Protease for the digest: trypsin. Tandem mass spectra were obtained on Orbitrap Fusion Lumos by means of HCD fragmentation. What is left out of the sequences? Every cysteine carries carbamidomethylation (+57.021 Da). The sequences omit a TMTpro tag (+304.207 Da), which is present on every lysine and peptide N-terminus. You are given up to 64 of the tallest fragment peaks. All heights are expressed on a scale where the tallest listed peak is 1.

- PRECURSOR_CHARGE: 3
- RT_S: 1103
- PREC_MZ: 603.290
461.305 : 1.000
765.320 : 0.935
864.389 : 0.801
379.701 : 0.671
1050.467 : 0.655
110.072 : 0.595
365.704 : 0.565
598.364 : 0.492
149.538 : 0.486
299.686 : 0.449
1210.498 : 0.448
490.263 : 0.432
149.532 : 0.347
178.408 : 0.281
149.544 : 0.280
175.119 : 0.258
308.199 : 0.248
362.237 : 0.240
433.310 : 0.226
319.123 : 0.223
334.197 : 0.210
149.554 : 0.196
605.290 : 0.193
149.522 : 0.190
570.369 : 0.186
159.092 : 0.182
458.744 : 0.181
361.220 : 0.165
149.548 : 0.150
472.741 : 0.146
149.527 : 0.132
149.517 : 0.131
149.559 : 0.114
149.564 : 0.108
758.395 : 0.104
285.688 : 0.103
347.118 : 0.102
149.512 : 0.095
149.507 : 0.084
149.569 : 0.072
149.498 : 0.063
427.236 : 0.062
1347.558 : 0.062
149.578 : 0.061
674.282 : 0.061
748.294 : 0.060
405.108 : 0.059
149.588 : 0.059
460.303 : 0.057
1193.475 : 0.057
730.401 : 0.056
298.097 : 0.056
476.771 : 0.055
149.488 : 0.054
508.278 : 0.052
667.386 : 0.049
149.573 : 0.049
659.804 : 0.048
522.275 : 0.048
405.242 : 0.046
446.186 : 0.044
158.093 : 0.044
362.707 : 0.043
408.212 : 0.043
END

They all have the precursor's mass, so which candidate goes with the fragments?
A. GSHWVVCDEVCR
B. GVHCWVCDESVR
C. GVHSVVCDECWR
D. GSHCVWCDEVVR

The answer is GVHCWVCDESVR, option B. Matched b and y ions: 2 for A, 19 for B, 9 for C and 2 for D.

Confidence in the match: secure
Labelled peaks: 110.07 = Imm-H; 158.09 = y1-NH3; 159.09 = Imm-W; 175.12 = y1; 298.10 = internal HC; 299.69 = b3²⁺; 319.12 = internal CW-CO; 347.12 = internal CW; 361.22 = y3; 362.24 = b1; 379.70 = b4²⁺; 405.11 = internal CDE; 433.31 = a2; 446.19 = internal CWV; 461.31 = b2; 472.74 = b5²⁺; 490.26 = y4; 522.28 = b6²⁺; 570.37 = a3; 598.36 = b3; 605.29 = y5; 659.80 = b8²⁺; 674.28 = y10²⁺; 730.40 = a4; 748.29 = y6-NH3; 758.40 = b4; 765.32 = y6; 864.39 = y7; 1050.47 = y8; 1193.48 = y9-NH3; 1210.50 = y9; 1347.56 = y10